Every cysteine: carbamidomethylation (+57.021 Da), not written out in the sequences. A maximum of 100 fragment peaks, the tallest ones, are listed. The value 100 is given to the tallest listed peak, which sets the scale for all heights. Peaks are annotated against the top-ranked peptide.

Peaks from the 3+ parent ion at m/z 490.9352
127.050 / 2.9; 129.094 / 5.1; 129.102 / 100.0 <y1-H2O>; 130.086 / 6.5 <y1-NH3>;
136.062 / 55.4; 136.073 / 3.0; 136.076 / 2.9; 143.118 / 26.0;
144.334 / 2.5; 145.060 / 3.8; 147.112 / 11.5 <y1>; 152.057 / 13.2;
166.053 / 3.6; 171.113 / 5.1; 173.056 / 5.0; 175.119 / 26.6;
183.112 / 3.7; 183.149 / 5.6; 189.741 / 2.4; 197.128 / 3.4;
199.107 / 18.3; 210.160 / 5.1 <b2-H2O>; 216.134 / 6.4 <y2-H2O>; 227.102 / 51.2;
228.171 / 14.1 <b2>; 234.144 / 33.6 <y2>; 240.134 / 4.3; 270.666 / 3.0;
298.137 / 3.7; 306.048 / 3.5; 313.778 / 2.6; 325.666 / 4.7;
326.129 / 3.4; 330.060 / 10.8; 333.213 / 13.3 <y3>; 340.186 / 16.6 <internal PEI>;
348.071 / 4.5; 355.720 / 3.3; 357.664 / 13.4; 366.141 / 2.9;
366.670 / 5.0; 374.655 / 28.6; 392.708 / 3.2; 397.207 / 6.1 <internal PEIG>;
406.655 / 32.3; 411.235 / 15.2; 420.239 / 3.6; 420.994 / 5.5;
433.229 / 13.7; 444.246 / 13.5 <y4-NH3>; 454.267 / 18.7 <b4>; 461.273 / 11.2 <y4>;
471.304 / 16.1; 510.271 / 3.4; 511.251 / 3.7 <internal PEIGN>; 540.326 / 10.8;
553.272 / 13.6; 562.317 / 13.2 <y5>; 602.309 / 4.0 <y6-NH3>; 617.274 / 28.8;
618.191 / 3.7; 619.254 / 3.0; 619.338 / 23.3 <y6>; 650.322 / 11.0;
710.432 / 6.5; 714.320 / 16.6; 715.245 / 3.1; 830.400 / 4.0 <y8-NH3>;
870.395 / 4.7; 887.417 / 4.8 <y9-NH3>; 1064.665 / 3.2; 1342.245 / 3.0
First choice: KVPEIGNNGTQVSK (99%)
Mods: none
Chemical formula: C62H107N19O22
Mass error: -0.0 ppm
Share of listed intensity explained: 37%
Bonds covered: 8 of 13
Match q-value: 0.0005
From protein: Proliferation marker protein Ki-67 (Mki67, E9PVX6)
Location: 2815-2828
Species: Mus musculus
Residues whose order the peaks leave open: K1-V2, P3-E4, I5-N8

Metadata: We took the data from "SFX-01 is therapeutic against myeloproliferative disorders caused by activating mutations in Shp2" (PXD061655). Sample from Mus musculus. Experimental condition: material: CD11b+ myeloid bone marrow cells; genotype: Ptpn11 D61G heterozygous; time: 2 h; medium: serum-free medium; extract: TiO2-enriched phosphopeptides. The proteins had been digested by trypsin. The instrument in this experiment was Q Exactive.